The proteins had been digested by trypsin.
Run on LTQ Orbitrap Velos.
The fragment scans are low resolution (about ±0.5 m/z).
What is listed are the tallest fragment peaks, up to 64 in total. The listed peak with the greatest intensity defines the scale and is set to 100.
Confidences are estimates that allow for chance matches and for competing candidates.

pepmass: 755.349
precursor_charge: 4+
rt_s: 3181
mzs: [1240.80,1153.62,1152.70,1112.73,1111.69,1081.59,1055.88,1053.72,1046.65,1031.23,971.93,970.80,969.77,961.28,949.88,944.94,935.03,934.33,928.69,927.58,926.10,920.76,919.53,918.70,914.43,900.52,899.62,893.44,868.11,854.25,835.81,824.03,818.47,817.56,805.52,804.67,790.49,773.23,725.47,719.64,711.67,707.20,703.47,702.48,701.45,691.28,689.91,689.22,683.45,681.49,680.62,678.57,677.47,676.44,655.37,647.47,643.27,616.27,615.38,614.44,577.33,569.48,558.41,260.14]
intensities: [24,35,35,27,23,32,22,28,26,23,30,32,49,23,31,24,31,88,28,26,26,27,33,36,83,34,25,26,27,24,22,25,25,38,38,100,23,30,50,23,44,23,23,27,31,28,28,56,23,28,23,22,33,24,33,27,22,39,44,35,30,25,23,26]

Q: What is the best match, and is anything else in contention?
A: SSWQRGDTYAC[Carbamidomethyl]VVMHEALHNHYTQK (firm)

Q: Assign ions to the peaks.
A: 676.44 (y5), 701.45 (y17+++), 790.49 (y6), 804.67 (y13++), 817.56 (b7), 818.47 (b7 isotope), 854.25 (y14++), 900.52 (b8-H2O), 918.70 (b8), 927.58 (y7), 934.33 (y15++), 969.77 (y16++), 1046.65 (b18++), 1081.59 (b9), 1111.69 (y9), 1152.70 (b10), 1240.80 (y10)

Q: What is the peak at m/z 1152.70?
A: mz=1152.70; ion=b10; description=the first 10 residues (SSWQRGDTYA), charge 1+

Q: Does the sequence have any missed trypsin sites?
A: The chain stayed uncut after R5, which makes 1.

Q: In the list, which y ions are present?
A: y5, y6, y7, y9, y10, y13, y14, y15, y16 and y17.

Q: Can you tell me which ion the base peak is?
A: The peak at m/z 804.67 comes from y13++, that is, the last 13 residues (VMHEALHNHYTQK), charge 2+.